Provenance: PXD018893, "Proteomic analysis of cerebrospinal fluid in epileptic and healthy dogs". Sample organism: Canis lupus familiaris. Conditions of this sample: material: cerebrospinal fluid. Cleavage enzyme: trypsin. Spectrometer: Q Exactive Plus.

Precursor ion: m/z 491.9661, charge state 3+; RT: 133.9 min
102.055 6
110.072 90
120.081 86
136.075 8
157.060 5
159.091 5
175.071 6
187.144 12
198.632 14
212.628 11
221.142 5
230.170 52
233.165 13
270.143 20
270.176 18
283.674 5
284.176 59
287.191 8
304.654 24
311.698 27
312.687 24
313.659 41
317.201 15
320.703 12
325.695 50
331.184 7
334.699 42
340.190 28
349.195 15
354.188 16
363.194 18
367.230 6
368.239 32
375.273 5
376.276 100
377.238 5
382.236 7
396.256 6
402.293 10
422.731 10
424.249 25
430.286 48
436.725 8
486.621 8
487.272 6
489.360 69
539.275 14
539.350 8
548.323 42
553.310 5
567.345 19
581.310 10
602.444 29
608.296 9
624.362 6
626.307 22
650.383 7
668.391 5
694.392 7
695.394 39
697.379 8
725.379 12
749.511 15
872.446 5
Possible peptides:
* [TMT6plex]-GHN[Deamidated]SVFLLK[TMT6plex], confident
Precursor mass error: +0.5 ppm
Cleavages seen: 8 of 8
Neutral mass: 1472.876 Da
Ion assignments:
Imm-H 110.072
Imm-F 120.081
b2^2 212.628
whole tag 230.170
b3^2 270.143
b1 287.191
b4-H2O^2 304.654
b4^2 313.659
b5-H2O^2 354.188
b5^2 363.194
y1 376.276
a2 396.256
b2 424.249
b6^2 436.725
y2 489.360
b3 539.275
y3 602.444
b4-H2O 608.296
b4 626.307
a5 697.379
b5 725.379
y4 749.511
b6 872.446